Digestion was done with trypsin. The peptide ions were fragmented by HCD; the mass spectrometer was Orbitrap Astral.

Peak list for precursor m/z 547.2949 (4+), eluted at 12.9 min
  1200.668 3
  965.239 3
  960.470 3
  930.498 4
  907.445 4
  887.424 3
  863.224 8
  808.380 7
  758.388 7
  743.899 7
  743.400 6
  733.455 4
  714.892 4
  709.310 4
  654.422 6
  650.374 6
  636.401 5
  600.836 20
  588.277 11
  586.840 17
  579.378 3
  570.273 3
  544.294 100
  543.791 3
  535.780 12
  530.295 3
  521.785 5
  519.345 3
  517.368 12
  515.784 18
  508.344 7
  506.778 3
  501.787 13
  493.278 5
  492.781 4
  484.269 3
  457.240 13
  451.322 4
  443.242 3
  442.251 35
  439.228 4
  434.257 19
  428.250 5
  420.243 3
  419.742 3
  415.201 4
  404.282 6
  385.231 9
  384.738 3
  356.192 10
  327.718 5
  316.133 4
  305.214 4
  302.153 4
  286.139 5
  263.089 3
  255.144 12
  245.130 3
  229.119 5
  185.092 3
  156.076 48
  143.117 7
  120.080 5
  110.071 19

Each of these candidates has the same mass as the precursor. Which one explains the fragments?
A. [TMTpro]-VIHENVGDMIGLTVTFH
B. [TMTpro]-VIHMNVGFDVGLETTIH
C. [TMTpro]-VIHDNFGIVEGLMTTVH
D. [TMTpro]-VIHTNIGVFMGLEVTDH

Candidate C: [TMTpro]-VIHDNFGIVEGLMTTVH. Matched b and y ions stand at 5 for A, 5 for B, 20 for C and 5 for D.

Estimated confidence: 0.99
Peak assignments:
110.071 → immonium H
120.080 → immonium F
156.076 → y1
229.119 → int. VE
245.130 → int. LM
255.144 → y2
286.139 → int. VEG
302.153 → int. GLM
305.214 → intact tag
327.718 → b3^2
356.192 → y3
385.231 → b4^2
404.282 → b1
439.228 → y4-H2O
442.251 → b5^2
457.240 → y4
506.778 → b6-H2O^2
515.784 → b6^2
517.368 → b2
535.780 → b7-NH3^2
544.294 → b7^2
570.273 → y5-H2O
588.277 → y5
600.836 → b8^2
650.374 → b9^2
654.422 → b3
714.892 → b10^2
743.400 → b11^2
743.899 → b11^2 isotope
758.388 → y7
887.424 → y8
1200.668 → b8